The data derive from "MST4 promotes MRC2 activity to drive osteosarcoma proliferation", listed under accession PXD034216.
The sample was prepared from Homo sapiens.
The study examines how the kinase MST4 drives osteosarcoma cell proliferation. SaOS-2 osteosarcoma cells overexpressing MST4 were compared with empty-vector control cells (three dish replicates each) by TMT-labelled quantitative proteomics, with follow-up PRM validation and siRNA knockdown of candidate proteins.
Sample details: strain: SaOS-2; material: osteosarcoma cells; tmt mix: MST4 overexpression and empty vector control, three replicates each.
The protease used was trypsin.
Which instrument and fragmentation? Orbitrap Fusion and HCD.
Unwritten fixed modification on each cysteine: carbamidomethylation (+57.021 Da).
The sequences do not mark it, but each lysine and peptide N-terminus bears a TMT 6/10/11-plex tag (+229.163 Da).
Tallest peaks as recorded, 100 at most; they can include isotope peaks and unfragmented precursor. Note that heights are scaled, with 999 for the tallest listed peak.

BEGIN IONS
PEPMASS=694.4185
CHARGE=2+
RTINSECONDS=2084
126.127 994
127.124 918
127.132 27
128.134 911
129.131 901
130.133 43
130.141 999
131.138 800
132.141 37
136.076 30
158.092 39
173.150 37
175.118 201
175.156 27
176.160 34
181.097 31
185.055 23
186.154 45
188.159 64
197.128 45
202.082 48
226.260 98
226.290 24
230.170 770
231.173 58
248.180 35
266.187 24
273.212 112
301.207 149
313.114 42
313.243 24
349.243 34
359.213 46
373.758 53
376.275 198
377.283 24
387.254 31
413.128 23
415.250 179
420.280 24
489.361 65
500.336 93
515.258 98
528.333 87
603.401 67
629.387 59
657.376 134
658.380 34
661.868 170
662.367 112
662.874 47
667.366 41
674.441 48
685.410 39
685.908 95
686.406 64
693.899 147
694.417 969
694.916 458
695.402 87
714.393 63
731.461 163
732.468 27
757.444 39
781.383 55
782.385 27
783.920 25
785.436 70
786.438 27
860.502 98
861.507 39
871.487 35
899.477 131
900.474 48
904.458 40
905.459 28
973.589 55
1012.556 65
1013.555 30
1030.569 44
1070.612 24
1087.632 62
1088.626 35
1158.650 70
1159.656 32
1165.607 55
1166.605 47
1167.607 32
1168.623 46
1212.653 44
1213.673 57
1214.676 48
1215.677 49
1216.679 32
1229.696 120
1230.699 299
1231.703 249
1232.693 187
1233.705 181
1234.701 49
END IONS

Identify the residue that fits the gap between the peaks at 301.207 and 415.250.
The interval measures 114.043 and matches asparagine (N), residue mass 114.043.

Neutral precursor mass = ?
Computed: 1386.822 Da. Method: (m/z − 1.00728) × 2.

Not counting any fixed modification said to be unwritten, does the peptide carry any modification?
No, nothing to report.

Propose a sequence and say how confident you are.
1. ANLEGANLK - very high

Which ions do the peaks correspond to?
| m/z | ion |
|---|---|
| 376.275 | y1 |
| 489.361 | y2 |
| 603.401 | y3 |
| 674.441 | y4 |
| 731.461 | y5 |
| 860.502 | y6 |
| 973.589 | y7 |
| 1087.632 | y8 |
| 301.207 | b1 |
| 415.250 | b2 |
| 528.333 | b3 |
| 657.376 | b4 |
| 714.393 | b5 |
| 785.436 | b6 |
| 899.477 | b7 |
| 1012.556 | b8 |
| 1070.612 | y8-NH3 |
| 273.212 | a1 |
| 387.254 | a2 |
| 500.336 | a3 |
| 686.406 | a5 |
| 757.444 | a6 |
| 871.487 | a7 |
| 685.410 | precursor-H2O^2 |
| 685.908 | precursor-NH3^2 |
| 694.417 | precursor^2 |
| 230.170 | whole tag |
| 126.127 | reporter ion |
| 127.124 | reporter ion |
| 127.132 | reporter ion |
| 128.134 | reporter ion |
| 129.131 | reporter ion |
| 130.133 | reporter ion |
| 130.141 | reporter ion |
| 131.138 | reporter ion |
| 132.141 | reporter ion+i |
| 231.173 | whole tag+i |
| 377.283 | y1+i |
| 658.380 | b4+i |
| 694.916 | precursor^2+i |
| 732.468 | y5+i |
| 786.438 | b6+i |
| 861.507 | y6+i |
| 900.474 | b7+i |
| 1013.555 | b8+i |
| 1088.626 | y8+i |

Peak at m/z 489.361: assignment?
Ion: y2. m/z: 489.361. Corresponds to the last 2 residues (LK), charge 1+.

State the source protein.
BTB/POZ domain-containing protein KCTD9 (KCTD9, Q7L273), residues 303 to 311.

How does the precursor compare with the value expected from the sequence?
Theoretical m/z 694.4191; mass error -0.9 ppm.